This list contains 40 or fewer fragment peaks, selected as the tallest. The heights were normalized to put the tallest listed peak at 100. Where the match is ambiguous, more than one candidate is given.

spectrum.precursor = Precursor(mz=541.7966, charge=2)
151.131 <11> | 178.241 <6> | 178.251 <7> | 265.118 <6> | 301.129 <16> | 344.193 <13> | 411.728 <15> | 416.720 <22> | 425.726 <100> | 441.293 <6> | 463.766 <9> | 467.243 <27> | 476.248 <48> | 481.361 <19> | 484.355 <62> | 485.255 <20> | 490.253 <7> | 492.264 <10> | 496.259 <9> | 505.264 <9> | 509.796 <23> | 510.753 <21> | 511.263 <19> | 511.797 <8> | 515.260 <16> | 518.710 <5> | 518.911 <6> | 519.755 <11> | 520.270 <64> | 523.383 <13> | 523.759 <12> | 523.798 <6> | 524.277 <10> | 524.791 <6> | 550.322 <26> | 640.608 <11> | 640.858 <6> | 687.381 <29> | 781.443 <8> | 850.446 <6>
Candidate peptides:
  GRKAHHYTI 99%
Modifications: none
Formula: C48H75N17O12
Theoretical neutral mass: 1081.5781 Da
Explained intensity: 39%
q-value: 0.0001
Source protein: Tyrosine-protein kinase SYK (SYK, P43405)
Location: 58-66
Order not fixed by the main ion series: G1-H5
Fragment annotation: 344.193 -> b6^2+, 416.720 -> b7-H2O^2+, 425.726 -> b7^2+, 467.243 -> b8-H2O^2+, 476.248 -> b8^2+, 515.260 -> y4-H2O, 550.322 -> b5, 687.381 -> b6, 850.446 -> b7

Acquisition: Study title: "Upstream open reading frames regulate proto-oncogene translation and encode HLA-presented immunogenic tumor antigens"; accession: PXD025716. Sampled organism(s): Homo sapiens. A protease was not used on the sample before the peptides were measured. Frag. method: CID.